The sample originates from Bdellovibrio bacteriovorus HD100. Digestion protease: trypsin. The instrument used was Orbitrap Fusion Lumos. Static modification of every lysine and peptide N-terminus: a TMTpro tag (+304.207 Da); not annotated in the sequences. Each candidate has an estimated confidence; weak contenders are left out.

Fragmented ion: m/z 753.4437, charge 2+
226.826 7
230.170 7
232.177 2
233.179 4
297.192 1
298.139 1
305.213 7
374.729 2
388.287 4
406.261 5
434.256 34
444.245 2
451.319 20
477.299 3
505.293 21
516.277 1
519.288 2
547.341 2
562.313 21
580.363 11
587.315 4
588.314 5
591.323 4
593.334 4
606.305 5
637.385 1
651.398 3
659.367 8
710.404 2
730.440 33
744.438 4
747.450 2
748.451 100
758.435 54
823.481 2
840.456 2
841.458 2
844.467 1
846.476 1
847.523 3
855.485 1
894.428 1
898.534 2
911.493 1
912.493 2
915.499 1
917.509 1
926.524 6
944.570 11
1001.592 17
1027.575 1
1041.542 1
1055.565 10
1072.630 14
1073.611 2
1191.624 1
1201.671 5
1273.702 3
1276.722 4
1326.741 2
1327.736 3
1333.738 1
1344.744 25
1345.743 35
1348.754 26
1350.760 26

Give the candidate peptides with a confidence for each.
EAGPVPAEK
Reliability: 0.99
Alternatives: none found

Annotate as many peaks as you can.
y1 = 451.32; y2 = 580.36; y3 = 651.40; y4 = 748.45; y4^2 = 374.73; y5 = 847.52; y6 = 944.57; y7 = 1001.59; y8 = 1072.63; b1 = 434.26; b2 = 505.29; b3 = 562.31; b4 = 659.37; b5 = 758.44; b6 = 855.49; b7 = 926.52; b8 = 1055.57; y4-H2O = 730.44; a1 = 406.26; a2 = 477.30; a7 = 898.53; a8 = 1027.58; precursor-H2O^2 = 744.44; PAE internal = 298.14; tag ion = 305.21